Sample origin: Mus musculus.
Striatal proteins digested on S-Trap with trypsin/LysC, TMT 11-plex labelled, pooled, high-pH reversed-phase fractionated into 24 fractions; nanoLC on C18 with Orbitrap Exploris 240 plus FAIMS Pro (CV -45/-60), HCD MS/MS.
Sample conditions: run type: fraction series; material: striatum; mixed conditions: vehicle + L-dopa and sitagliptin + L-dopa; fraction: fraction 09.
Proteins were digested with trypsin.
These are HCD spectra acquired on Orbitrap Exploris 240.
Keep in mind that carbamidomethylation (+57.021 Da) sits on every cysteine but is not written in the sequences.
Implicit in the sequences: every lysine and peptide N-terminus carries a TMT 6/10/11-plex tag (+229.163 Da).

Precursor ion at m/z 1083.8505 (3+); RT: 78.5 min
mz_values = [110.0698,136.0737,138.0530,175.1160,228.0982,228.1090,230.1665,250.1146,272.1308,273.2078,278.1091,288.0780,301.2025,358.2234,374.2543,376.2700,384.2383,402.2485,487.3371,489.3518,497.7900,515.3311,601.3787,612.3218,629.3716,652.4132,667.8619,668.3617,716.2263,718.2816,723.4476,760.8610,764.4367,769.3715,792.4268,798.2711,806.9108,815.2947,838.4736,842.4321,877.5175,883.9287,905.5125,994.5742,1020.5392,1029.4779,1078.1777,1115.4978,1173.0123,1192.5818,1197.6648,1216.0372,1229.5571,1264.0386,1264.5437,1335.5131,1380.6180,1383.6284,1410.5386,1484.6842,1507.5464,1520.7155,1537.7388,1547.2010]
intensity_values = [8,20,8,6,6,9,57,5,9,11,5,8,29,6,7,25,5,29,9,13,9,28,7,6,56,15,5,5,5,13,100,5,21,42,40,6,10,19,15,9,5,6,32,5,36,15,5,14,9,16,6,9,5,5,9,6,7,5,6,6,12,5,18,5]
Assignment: ATLNYLN[Deamidated]GDYEVEPGCGGDRN[Deamidated]AYLK (confidence 0.99)
Formula: C136[13C]8H219N33[15N]2O48S
Error: -12.5 ppm
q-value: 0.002
Source protein: Adenylate cyclase type 5 (Adcy5, P84309)
Position in protein: 610-634
Precursor neutral mass: 3248.530 Da
Peak identities: {"y1": 376.2700, "y2": 489.3518, "y3": 652.4132, "y4": 723.4476, "y5": 838.4736, "y6": 994.5742, "y6++": 497.7900, "y9++": 612.3218, "y12": 1537.7388, "y12++": 769.3715, "y16++": 1029.4779, "y18++": 1115.4978, "y19++": 1173.0123, "y20++": 1229.5571, "b1": 301.2025, "b2": 402.2485, "b3": 515.3311, "b4": 629.3716, "b5": 792.4268, "b6": 905.5125, "b7": 1020.5392, "b9": 1192.5818, "b11": 1484.6842, "b21++": 1264.0386, "y12-NH3": 1520.7155, "y12-NH3++": 760.8610, "b2-H2O": 384.2383, "a1": 273.2078, "a2": 374.2543, "a3": 487.3371, "a4": 601.3787, "a5": 764.4367, "a6": 877.5175, "p-NH3+++": 1078.1777, "int. NY-CO": 250.1146, "int. DR": 272.1308, "int. NY": 278.1091, "int. N[Deamidated]GD": 288.0780, "Y immonium": 136.0737, "cleaved tag": 230.1665, "b21++ M+1": 1264.5437}